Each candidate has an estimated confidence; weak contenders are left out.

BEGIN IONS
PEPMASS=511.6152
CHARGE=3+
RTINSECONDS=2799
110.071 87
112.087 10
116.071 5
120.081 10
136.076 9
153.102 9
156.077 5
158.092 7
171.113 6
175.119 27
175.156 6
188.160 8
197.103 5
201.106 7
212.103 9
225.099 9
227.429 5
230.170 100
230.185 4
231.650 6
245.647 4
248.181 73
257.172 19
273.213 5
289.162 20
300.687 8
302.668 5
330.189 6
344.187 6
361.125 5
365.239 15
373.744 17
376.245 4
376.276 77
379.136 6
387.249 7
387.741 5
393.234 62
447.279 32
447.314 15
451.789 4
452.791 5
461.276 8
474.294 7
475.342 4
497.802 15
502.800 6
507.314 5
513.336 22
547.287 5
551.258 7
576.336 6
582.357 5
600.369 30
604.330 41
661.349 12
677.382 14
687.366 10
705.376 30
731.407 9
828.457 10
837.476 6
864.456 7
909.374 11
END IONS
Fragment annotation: 230.170 [whole tag] | 110.071 [imm(H)] | 376.276 [y(1)] | 393.234 [b(1)] | 604.330 [b(3)] | 600.369 [y(3)] | 705.376 [b(4)] | 513.336 [y(2)] | 257.172 [y(2)^2] | 365.239 [a(1)] | 677.382 [a(4)] | 828.457 [y(5)] | 687.366 [b(4)-18] | 136.076 [imm(Y)] | 731.407 [y(4)] | 212.103 [internal-PN] | 225.099 [internal-SH] | 300.687 [y(3)^2] | 576.336 [a(3)] | 582.357 [y(3)-18] | 197.103 [internal-SH-28]
Peptide call: [TMT6plex]-YPNTPMSHK[TMT6plex]
Probability: 0.99
Monoisotopic mass: 1531.8223 Da; Precursor mass error: +1.0 ppm; Explained intensity: 58%; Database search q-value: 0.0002; From protein: Putative Polycomb group protein ASXL2 (ASXL2, Q76L83); Residues: 24-32; Species: Homo sapiens; Measured neutral mass: 1531.824 Da

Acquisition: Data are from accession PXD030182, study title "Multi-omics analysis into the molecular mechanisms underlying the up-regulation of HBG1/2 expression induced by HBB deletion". Biological source: Homo sapiens. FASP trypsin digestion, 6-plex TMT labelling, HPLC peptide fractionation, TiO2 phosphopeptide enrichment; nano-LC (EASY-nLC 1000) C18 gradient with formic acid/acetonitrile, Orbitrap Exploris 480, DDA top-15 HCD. Experimental condition: strain: HUDEP2; material: cells; mixed conditions: wild type and HBB knockout. The protein sample was treated with trypsin for digestion. How were the ions fragmented? By HCD.